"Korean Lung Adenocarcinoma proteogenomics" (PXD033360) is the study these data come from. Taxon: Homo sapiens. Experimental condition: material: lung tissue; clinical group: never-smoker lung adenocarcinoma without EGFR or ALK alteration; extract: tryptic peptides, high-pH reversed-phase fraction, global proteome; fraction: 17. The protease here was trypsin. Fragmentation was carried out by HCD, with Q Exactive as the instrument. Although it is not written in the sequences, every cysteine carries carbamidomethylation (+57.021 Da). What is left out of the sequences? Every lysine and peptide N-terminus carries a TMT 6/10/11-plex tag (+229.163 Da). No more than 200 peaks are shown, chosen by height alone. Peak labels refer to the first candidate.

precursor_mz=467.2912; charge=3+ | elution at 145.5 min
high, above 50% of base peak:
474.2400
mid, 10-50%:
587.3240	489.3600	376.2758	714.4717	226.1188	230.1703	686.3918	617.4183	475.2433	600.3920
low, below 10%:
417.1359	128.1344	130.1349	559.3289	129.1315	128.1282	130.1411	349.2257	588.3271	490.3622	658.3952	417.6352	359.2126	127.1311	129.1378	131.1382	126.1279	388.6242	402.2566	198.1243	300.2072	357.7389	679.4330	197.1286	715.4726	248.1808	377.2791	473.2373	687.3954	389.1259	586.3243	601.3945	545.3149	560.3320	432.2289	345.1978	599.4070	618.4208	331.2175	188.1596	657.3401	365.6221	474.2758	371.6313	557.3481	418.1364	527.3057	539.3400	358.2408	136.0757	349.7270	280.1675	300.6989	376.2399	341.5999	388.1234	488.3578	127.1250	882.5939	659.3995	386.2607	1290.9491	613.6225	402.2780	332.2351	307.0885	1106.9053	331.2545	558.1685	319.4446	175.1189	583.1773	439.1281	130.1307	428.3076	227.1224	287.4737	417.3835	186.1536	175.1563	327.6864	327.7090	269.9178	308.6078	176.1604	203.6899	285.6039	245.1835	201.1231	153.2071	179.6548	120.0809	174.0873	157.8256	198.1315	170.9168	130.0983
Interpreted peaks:
126.13,reporter
127.13,reporter
127.13,reporter
128.13,reporter
128.13,reporter
129.13,reporter
129.14,reporter
130.13,reporter
130.13,reporter
130.14,reporter
131.14,reporter
197.13,internal VP
198.12,internal PQ-CO
198.13,internal VP 13C
226.12,internal PQ
227.12,internal PQ 13C
230.17,whole tag
245.18,y2++
300.70,y3-NH3++
331.22,a1
349.23,y4-NH3++
349.73,y4-NH3++ 13C
357.74,y4++
358.24,y4++ 13C
359.21,b1
376.28,y1
377.28,y1 13C
474.24,b2
475.24,b2 13C
489.36,y2
490.36,y2 13C
559.33,a3
560.33,a3 13C
587.32,b3
588.33,b3 13C
599.41,y3-H2O
600.39,y3-NH3
601.39,y3-NH3 13C
617.42,y3
618.42,y3 13C
658.40,a4
659.40,a4 13C
686.39,b4
687.40,b4 13C
714.47,y4
715.47,y4 13C
Suggested sequence: EDIVPQLK
Match confidence: 99%
Other possibilities: none close
Molecular formula: C58[13C]8H112N12[15N]2O18
Calculated mass: 1398.8488 Da
Mass error: +2.1 ppm
Cleavages seen: 7 of 7
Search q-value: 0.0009
Source protein: Myoferlin (MYOF, Q9NZM1)
Location: 1409-1416
Neutral mass: 1398.852 Da